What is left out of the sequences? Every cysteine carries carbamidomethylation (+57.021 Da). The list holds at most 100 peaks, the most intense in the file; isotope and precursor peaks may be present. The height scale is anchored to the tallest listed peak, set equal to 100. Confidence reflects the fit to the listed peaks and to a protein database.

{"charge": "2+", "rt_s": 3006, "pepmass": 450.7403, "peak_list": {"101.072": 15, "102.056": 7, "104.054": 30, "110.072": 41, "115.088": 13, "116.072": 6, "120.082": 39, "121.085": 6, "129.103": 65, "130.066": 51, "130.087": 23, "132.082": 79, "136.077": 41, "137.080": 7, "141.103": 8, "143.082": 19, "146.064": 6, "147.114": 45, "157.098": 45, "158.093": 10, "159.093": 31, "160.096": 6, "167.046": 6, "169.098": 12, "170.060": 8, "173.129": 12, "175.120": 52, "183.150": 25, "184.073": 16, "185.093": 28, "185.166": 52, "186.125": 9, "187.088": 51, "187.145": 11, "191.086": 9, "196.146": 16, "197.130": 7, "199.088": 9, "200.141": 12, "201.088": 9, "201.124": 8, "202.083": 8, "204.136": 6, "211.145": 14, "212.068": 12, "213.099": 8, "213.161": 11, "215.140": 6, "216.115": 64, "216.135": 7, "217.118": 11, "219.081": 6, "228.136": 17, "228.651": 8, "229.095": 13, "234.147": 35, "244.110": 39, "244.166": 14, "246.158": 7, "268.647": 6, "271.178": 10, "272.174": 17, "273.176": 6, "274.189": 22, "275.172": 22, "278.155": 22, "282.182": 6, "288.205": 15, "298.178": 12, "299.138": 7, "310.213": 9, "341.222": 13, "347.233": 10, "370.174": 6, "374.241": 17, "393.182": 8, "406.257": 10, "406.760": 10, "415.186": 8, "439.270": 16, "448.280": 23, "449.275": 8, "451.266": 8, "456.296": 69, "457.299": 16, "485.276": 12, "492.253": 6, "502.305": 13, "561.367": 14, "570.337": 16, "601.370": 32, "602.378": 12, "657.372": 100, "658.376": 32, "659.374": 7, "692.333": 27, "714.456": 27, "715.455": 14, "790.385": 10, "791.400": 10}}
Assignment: GWSNPALR [almost certain]
PTMs: none
Chemical formula: C40H61N13O11
Mass error: +5.2 ppm
Matched intensity: 27%
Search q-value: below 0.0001
From protein: Mitochondrial import inner membrane translocase subunit TIM54 (TIM54, P48990)
Organism: Candida albicans
Residues whose order the peaks leave open: G1-W2, P5-A6
Peak assignments: 175.120 [y1], 288.205 [y2], 456.296 [y4], 228.651 [y4^2], 570.337 [y5], 657.372 [y6], 244.110 [b2], 158.093 [y1-NH3], 271.178 [y2-NH3], 439.270 [y4-NH3], 216.115 [a2], 282.182 [internal PAL], 299.138 [internal SNP], 370.174 [internal SNPA], 159.093 [imm W], 160.096 [imm W isotope], 217.118 [a2 isotope], 457.299 [y4 isotope], 658.376 [y6 isotope], 659.374 [y6 2nd isotope]

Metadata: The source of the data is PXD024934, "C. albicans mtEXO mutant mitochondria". Sample organism: Candida albicans. Sample details: material: isolated mitochondria; extract: FASP trypsin digest. Protein digestion was performed with trypsin. These are HCD spectra acquired on LTQ Orbitrap Elite.